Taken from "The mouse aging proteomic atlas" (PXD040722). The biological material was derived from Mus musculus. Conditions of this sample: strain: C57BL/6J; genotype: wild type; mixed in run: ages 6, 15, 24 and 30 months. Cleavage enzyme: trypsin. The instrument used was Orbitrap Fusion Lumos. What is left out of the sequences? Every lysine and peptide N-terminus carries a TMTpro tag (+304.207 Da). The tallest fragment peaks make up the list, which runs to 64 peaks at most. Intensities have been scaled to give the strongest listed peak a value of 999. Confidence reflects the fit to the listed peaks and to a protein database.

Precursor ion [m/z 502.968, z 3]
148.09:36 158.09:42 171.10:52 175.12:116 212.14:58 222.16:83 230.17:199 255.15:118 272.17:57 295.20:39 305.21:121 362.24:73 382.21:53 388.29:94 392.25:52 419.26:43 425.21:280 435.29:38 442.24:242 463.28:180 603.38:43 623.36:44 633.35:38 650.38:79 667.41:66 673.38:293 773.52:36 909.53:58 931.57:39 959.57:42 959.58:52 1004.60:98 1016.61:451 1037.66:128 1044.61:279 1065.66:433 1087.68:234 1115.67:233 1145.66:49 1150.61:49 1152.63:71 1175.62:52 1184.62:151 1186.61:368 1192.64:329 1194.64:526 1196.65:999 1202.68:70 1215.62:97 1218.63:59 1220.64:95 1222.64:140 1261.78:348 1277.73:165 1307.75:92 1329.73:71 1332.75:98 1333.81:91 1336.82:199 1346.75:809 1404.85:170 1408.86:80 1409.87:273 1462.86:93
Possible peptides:
#1 GTP[+15.9949]GKP[+15.9949]GPR [favoured, 75%]
Peak labels:
175.12 y1 +R
272.17 y2 +P
442.24 y4 +P[+15.9949]G
931.57 y6 +GK
1044.61 y7 +P[+15.9949]
1145.66 y8 +T
362.24 b1 +G
463.28 b2 +T
633.35 b4 +P[+15.9949]G
1065.66 b5 +K
158.09 y1-NH3
255.15 y2-NH3
425.21 y4-NH3
435.29 a2
1037.66 a5
305.21 whole tag